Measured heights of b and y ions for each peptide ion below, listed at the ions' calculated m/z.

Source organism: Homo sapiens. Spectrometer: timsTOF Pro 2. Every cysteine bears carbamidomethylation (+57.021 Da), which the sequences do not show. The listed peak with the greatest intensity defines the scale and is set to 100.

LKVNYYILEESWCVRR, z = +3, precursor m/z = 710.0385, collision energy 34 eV
242.186	30	b2
388.703	100	y5++
496.740	12	y7++
617.803	25	y9++
769.898	35	b12++
837.409	21	y12++
863.430	26	y6
894.430	38	y13++
943.965	94	y14++

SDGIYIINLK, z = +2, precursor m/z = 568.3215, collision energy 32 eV
203.066	21	b2
260.088	100	b3
260.197	8	y2
373.172	34	b4
374.240	67	y3
487.324	98	y4
536.235	8	b5
600.408	83	y5
763.471	78	y6
876.555	8	y7
933.577	22	y8

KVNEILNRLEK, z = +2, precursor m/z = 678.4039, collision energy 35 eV
147.113	100	y1
342.214	54	b3
389.239	80	y3
471.256	51	b4
545.341	17	y4
584.340	19	b5
659.383	47	y5
697.424	26	b6
772.468	75	y6
885.552	44	y7
967.568	40	b8
1014.594	19	y8
1128.637	16	y9
1227.706	41	y10

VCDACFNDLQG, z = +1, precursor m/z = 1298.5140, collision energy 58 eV
375.133	59	b3
446.170	56	b4
546.252	15	y5
606.201	59	b5
693.320	64	y6
753.269	40	b6
853.351	27	y7
867.312	17	b7
982.339	13	b8
1039.415	58	y9
1095.423	95	b9
1199.446	14	y10
1223.482	100	b10

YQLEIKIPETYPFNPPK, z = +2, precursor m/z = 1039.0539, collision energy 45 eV
341.218	41	y3
455.261	45	y4
534.256	100	b4
888.519	49	b7
963.493	43	y8
1189.589	22	y10

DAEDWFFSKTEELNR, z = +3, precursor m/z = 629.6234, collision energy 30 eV
431.141	100	b4
531.289	36	y4
562.291	62	y9++
635.825	98	y10++
660.331	100	y5
728.865	70	y11++
761.379	16	y6
786.378	16	y12++
850.899	98	y13++
976.506	33	y8

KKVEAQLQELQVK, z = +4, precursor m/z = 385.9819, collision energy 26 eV
246.181	100	y2
356.266	80	b3
374.240	69	y3
487.324	29	y4
556.345	61	b5
616.366	13	y5
684.404	28	b6

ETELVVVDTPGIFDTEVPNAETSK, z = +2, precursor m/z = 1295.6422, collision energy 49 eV
360.140	56	b3
464.235	12	y4
473.224	25	b4
572.293	13	b5
649.315	12	y6
671.361	55	b6
746.368	100	y7
770.429	79	b7
845.436	11	y8
974.479	26	y9
986.504	27	b9
1075.527	11	y10
1140.578	30	b11
1190.554	41	y11
1253.662	47	b12
1337.622	12	y12
1604.780	37	y15

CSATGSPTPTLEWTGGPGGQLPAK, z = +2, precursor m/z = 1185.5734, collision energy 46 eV
315.203	86	y3
428.287	86	y4
556.345	61	y5
767.441	94	y8
824.462	100	y9
881.484	55	y10
1168.611	49	y12
1297.654	20	y13
1410.738	49	y14
1511.785	92	y15
1608.838	45	y16

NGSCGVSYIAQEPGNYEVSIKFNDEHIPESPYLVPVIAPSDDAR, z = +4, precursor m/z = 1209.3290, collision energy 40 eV
419.134	26	b4
520.772	57	y10++
570.306	67	y11++
575.224	24	b6
660.295	33	y6
662.256	26	b7
731.332	64	y7
825.320	95	b8
844.416	24	y8
913.470	59	y17++
938.404	31	b9
1009.441	25	b10
1040.537	23	y10
1137.499	11	b11
1139.605	16	y11
1160.576	25	y21++
1266.542	100	b12

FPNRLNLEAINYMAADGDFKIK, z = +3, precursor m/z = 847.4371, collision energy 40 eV
260.197	22	y2
268.184	28	y4++
371.703	35	b6++
388.292	13	y3
447.240	33	y8++
482.759	16	y9++
492.767	27	b8++
528.285	68	b9++
535.360	15	y4
548.279	40	y10++
584.827	21	b10++
628.357	24	b5
629.810	44	y11++
641.849	27	b11++
650.387	5	y5
686.832	23	y12++
707.409	10	y6
723.380	23	b12++
742.399	29	b6
743.374	23	y13++
822.436	18	y7
824.419	14	b14++
855.484	5	b7
893.473	20	y8
956.977	26	y17++
964.510	100	y9
984.526	12	b8
1055.563	26	b9
1095.550	40	y10
1168.647	10	b10
1258.614	21	y11
1282.690	5	b11
1372.657	21	y12
1445.754	5	b12